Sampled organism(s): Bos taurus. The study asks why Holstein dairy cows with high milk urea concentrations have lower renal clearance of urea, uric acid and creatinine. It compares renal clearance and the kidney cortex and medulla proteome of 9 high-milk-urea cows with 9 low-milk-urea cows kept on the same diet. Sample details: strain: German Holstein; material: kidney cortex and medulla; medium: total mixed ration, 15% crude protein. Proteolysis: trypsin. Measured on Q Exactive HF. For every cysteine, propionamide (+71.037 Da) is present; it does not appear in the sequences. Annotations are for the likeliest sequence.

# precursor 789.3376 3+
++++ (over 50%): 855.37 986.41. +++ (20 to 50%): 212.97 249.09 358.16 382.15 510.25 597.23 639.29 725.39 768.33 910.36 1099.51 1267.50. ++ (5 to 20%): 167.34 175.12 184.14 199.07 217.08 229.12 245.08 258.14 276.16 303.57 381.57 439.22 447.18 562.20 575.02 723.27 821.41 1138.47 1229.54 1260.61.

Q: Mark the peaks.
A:
- 276.16: y2+ +EK
- 439.22: y3+ +Y
- 510.25: y4+ +A
- 639.29: y5+ +E
- 768.33: y6+ +E
- 855.37: y7+ +S
- 986.41: y8+ +M
- 249.09: b2+ +M[Oxidation]T
- 597.23: b5+ +FSN
- 910.36: b8+ +PSE
- 1138.47: b10+ +LD
- 1267.50: b11+ +E
- 258.14: y2-H2O+
- 199.07: internal SE-H2O
- 217.08: internal SE
- 229.12: internal LD
- 245.08: internal DE

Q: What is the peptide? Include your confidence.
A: M[Oxidation]TFSNPSELDELMSEEAYEK 0.99

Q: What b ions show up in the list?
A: b2, b5, b8, b10 and b11.

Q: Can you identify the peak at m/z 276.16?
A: At m/z 276.16: y2+, corresponding to the last 2 residues (EK), charge 1+.

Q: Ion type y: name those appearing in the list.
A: y2, y3, y4, y5, y6, y7 and y8.

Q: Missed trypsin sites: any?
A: No missed sites.